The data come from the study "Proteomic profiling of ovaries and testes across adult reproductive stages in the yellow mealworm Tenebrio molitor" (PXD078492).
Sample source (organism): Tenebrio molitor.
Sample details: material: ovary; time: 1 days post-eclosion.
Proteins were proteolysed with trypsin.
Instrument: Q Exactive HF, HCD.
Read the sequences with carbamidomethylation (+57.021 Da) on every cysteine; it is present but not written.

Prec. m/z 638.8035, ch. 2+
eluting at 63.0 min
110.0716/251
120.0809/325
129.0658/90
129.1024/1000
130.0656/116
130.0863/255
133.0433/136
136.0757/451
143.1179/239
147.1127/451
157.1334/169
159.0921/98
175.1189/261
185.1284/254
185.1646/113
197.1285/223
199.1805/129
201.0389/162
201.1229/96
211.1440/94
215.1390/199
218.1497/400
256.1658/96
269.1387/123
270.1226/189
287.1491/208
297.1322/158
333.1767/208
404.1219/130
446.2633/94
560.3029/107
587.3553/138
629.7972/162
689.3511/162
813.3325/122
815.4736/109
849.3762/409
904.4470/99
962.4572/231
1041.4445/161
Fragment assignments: y1 +K at 147.1127 | y2 +A at 218.1497 | y3 +D at 333.1767 | y4 +I at 446.2633 | y5 +N at 560.3029 | y6 +E at 689.3511 | y7 +C at 849.3762 | y8 +I at 962.4572 | y1-18 at 129.1024 | y1-17 at 130.0863 | y2-17 at 201.1229 | b2-18 at 297.1322 | b6-18 at 813.3325 | b8-18 at 1041.4445 | a2 at 287.1491 | precursor-18^2 at 629.7972 | int. CEN at 404.1219 | C(cam) immonium at 133.0433 | W immonium at 159.0921
ID: QWICENIDAK
ID confidence: near certain
Modified residues: only the fixed ones
Monoisotopic mass: 1275.5918 Da
Precursor error: +0.5 ppm
Backbone bonds with an ion: 8 of 9
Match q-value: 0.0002
Protein: Triosephosphate isomerase (tpi, Q8MPF2)
Stretches of unproven order: Q1-W2